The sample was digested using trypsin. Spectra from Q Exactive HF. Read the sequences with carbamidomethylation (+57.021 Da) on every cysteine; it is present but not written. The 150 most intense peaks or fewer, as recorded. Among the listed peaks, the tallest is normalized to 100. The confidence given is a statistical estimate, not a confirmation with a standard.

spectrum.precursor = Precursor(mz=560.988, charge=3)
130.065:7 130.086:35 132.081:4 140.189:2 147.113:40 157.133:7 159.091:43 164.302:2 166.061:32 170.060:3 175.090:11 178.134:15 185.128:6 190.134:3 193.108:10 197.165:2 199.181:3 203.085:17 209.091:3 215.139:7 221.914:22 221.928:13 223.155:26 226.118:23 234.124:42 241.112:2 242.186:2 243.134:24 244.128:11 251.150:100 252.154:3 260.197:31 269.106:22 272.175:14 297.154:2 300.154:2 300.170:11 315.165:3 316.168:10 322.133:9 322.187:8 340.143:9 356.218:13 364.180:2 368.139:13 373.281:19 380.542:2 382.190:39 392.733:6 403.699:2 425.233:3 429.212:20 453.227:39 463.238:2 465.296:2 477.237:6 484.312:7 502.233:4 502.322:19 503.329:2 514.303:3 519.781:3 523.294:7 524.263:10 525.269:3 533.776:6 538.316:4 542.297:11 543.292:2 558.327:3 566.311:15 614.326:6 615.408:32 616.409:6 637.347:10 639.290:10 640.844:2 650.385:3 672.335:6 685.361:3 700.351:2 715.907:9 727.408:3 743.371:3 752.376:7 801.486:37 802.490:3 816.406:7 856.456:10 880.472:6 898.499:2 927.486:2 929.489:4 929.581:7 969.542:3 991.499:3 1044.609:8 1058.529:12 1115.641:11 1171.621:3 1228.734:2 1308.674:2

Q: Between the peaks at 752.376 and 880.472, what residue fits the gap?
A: The difference is 128.096, which corresponds to lysine (K), residue mass 128.095.

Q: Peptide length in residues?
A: The peptide is 14 residues long.

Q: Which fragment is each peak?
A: y1 147.113 | y2 260.197 | y3 373.281 | y4 502.322 | y5 615.408 | y6 801.486 | y7 929.581 | y7^2 465.296 | y8 1044.609 | y9 1115.641 | y9^2 558.327 | y10 1228.734 | y11^2 650.385 | y12^2 715.907 | y13^3 523.294 | b2 251.150 | b3 382.190 | b4 453.227 | b5 566.311 | b6 637.347 | b7 752.376 | b8 880.472 | b9^2 533.776 | b11 1308.674 | y1-17 130.086 | y2-18 242.186 | y4-18 484.312 | y6-17^2 392.733 | b3-18 364.180 | a2 223.155 | a4 425.233 | a5 538.316 | AI-28 internal 157.133 | MA-28 internal 175.090 | AI internal 185.128 | MA internal 203.085 | IE-28 internal 215.139 | HM-28 internal 241.112 | IE internal 243.134 | DK internal 244.128 | HM internal 269.106 | WI-28 internal 272.175 | IAD internal 300.154 | WI internal 300.170 | ADK internal 315.165 | MAI internal 316.168 | HMA internal 340.143 | IEI internal 356.218 | WIE internal 429.212 | WIEI internal 542.297 | DKWI internal 543.292 | W immonium 159.091 | b2 13C 252.154 | y4 13C 503.329 | y5 13C 616.409 | y6 13C 802.490

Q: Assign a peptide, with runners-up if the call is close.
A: LHMAIADKWIEILK (almost certain)